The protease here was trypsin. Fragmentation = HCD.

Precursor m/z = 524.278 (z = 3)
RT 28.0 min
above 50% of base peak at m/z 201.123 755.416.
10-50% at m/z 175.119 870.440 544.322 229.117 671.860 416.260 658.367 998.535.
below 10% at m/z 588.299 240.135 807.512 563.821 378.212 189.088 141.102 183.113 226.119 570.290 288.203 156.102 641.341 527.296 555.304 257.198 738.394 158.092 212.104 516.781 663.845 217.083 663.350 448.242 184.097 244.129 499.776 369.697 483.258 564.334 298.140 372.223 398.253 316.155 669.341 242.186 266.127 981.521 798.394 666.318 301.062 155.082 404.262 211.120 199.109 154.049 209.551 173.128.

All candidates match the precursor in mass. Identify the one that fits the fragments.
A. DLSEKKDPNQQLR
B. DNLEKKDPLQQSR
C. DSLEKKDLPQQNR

A, DLSEKKDPNQQLR.

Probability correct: 0.99
Ion assignments: 201.123 is a2, 755.416 is y6, 175.119 is y1, 870.440 is y7, 544.322 is y4, 229.117 is b2, 671.860 is y11^2, 416.260 is y3, 658.367 is y5, 998.535 is y8, 563.821 is y9^2, 378.212 is y6^2, 189.088 is SE-CO internal, 288.203 is y2, 641.341 is y5-NH3, 527.296 is y4-NH3, 555.304 is y9-NH3^2, 257.198 is KK internal, 738.394 is y6-NH3, 158.092 is y1-NH3, 212.104 is PN internal, 217.083 is SE internal, 663.350 is y11-NH3^2, 448.242 is y11^3, 244.129 is KD internal, 499.776 is y8^2, 369.697 is y6-NH3^2, 298.140 is b3-H2O, 372.223 is KKD internal, 398.253 is y3-H2O, 316.155 is b3, 981.521 is y8-NH3, 798.394 is b7-H2O